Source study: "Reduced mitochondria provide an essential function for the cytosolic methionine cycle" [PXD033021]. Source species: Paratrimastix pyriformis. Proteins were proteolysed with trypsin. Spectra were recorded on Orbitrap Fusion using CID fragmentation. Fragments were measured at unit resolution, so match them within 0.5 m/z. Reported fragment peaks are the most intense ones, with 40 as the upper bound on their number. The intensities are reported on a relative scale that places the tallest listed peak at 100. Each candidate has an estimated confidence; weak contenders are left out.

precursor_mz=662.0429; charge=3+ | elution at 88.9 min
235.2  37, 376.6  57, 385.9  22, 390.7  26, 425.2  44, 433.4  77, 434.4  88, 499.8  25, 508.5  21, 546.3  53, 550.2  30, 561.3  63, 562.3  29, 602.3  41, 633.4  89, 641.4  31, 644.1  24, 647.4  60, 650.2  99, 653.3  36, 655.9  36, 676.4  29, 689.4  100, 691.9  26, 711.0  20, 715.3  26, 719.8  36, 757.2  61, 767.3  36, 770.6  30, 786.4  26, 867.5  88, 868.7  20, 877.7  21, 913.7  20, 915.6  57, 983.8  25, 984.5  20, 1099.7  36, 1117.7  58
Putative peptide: [TMT6plex]-SGLDLAETTPHSLGK[TMT6plex]
Reliability: 99%
Competing matches: none in contention
Modifications: a TMT 6/10/11-plex tag on the N-terminus and a TMT 6/10/11-plex tag on K15
Calculated monoisotopic mass: 1983.1043 Da
Error: +1.3 ppm
Intensity explained: 49%
Protein's organism: Paratrimastix pyriformis
Neutral mass: 1983.107 Da
Peak assignments:
235.2  37 "?", 376.6  57 "y1", 385.9  22 "y5++", 390.7  26 "?", 425.2  44 "?", 433.4  77 "y2", 434.4  88 "y6++", 499.8  25 "b8-H2O++", 508.5  21 "?", 546.3  53 "y3", 550.2  30 "?", 561.3  63 "?", 562.3  29 "?", 602.3  41 "b4", 633.4  89 "y4", 641.4  31 "?", 644.1  24 "?", 647.4  60 "?", 650.2  99 "?", 653.3  36 "?", 655.9  36 "?", 676.4  29 "b11++", 689.4  100 "?", 691.9  26 "y11++", 711.0  20 "b12-H2O++", 715.3  26 "b5", 719.8  36 "b12++", 757.2  61 "?", 767.3  36 "?", 770.6  30 "y5", 786.4  26 "b6", 867.5  88 "y6", 868.7  20 "?", 877.7  21 "?", 913.7  20 "?", 915.6  57 "b7", 983.8  25 "?", 984.5  20 "?", 1099.7  36 "?", 1117.7  58 "b9"